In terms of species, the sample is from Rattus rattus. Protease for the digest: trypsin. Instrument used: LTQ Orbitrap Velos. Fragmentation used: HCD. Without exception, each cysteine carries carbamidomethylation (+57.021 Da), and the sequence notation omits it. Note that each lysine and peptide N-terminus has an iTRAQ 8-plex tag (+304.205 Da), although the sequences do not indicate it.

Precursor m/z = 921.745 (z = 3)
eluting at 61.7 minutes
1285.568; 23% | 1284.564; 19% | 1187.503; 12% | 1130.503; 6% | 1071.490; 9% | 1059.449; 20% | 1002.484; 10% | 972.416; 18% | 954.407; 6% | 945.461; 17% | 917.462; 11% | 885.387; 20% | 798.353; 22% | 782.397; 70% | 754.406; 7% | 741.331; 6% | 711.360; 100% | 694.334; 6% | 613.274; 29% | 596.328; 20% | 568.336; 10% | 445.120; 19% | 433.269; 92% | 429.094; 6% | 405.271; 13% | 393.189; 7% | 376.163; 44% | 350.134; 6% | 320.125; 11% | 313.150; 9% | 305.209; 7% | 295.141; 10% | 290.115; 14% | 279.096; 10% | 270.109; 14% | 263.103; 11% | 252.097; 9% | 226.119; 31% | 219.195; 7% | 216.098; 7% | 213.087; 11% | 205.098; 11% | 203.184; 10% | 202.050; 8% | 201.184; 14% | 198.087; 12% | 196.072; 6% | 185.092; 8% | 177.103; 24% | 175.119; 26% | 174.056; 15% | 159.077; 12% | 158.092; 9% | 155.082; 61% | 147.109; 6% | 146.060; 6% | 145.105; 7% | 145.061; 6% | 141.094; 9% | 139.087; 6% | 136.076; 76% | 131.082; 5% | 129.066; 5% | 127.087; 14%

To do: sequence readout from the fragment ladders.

Precursor m/z 921.745 at 3+ works out to 2762.213 Da neutral mass.

Beginning at water plus a proton (19.018), read the y ions from the C-terminus:
y1 175.119: +156.101 = R
y(n) 393.189: +218.070 = perhaps A + M(+15.99), or M + S (order unknown)
y(n) 613.274: +220.085 = perhaps G + Y (order unknown)
y(n) 741.331: +128.057 = Q
y(n) 798.353: +57.022 = G
y(n) 885.387: +87.034 = S
y(n) 972.416: +87.029 = S
y(n) 1059.449: +87.033 = S
y(n) 1187.503: +128.054 = perhaps Q, or A + G (order unknown)
y(n) 1284.564: +97.061 = P
Subtracting the last y ion from MH+: 1478.66 = a gap that this step does not resolve

From the N-terminus, the b series, with one proton (1.007) as its origin:
b1 433.269: +432.262 = Q with the terminal +304.21
b2 596.328: +163.059 = Y
b3 711.360: +115.032 = D
b4 782.397: +71.037 = A
b5 945.461: +163.064 = Y
b6 1002.484: +57.023 = G

Across the two ladders, b 1002.484 to the complement of y 1284.564: 477.18 = a gap that this step does not resolve

Together the steps give QYDAYG{477.18}P{128.054}SSSGQ{220.085}{218.070}R, with each open stretch written as its mass.

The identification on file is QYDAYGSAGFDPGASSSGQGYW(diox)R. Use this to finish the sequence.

477.18 = SAGFD (calculated 477.186)
128.054 = GA (calculated 128.059)
220.085 = GY (calculated 220.085)
218.070 = W(diox) (calculated 218.069)
Total: 2762.215 Da calculated, 2762.213 Da from the precursor.

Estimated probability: 0.90
Fragment annotation: 127.087 (internal PG-CO), 129.066 (internal AG), 131.082 (internal SA-CO), 136.076 (Y immonium), 145.061 (internal GS), 155.082 (internal PG), 158.092 (y1-NH3), 159.077 (internal SA), 175.119 (y1), 177.103 (internal GF-CO), 185.092 (internal DP-CO), 198.087 (internal GSA-H2O), 205.098 (internal GF), 213.087 (internal DP), 216.098 (internal GSA), 226.119 (internal PGA), 263.103 (internal FD), 270.109 (internal DPG), 279.096 (internal YD), 305.209 (tag ion), 313.150 (internal PGAS), 320.125 (internal GFD), 350.134 (internal YDA), 376.163 (y2-NH3), 393.189 (y2), 405.271 (a1), 433.269 (b1), 568.336 (a2), 596.328 (b2), 613.274 (y4), 694.334 (b3-NH3), 711.360 (b3), 741.331 (y5), 754.406 (a4), 782.397 (b4), 798.353 (y6), 885.387 (y7), 917.462 (a5), 945.461 (b5), 954.407 (y8-H2O), 972.416 (y8), 1002.484 (b6), 1059.449 (y9), 1071.490 (b7-H2O), 1187.503 (y11), 1284.564 (y12), 1285.568 (y12 isotope)